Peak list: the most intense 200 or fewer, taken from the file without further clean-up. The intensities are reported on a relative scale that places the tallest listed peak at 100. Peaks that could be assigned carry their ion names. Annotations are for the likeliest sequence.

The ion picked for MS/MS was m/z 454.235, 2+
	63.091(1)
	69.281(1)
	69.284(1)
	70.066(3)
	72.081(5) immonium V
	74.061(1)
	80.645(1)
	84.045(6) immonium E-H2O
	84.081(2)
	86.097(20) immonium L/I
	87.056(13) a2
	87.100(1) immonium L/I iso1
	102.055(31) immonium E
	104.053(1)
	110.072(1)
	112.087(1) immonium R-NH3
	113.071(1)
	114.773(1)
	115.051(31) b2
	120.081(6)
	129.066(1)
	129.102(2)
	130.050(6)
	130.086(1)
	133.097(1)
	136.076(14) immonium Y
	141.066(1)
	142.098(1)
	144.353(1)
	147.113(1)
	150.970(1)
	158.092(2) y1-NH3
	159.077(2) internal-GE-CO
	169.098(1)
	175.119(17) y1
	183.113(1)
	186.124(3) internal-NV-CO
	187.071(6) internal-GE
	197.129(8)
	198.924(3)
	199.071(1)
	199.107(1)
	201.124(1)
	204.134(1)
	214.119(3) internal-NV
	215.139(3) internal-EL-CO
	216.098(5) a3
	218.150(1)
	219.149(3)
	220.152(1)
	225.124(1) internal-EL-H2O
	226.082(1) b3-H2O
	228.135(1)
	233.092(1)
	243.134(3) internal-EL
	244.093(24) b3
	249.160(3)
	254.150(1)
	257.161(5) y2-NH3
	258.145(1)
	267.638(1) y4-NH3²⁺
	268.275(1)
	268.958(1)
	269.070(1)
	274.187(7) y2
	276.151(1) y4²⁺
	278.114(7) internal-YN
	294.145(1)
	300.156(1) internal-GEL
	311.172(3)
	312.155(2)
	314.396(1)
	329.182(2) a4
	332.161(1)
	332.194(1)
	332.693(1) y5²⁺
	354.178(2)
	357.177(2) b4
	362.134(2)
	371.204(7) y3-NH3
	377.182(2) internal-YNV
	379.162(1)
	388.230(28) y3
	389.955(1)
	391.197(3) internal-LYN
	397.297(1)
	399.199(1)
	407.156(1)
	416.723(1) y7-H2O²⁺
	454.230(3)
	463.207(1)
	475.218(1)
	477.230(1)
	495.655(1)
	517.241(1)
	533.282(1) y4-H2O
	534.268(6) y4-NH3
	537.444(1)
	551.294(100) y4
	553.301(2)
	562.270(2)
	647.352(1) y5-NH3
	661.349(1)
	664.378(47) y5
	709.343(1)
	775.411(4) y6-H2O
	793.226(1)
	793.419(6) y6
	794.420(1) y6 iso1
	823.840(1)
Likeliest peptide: GGELYNVR
Est. probability: 99%
Other contenders: -
Modifications: none
Molecular formula: C39H62N12O13
Intensity explained: 84%
Bonds covered: 6 of 7
Protein match: Elongation factor G (fusA, A0A0B7GY56)
Observed mass: 906.455 Da
Order not shown by the fragments: none

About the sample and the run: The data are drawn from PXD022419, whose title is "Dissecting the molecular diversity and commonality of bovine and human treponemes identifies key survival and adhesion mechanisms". Conditions of this sample: organism: Treponema phagedenis; material: cell pellet. Protease: trypsin. Instrument: Q Exactive.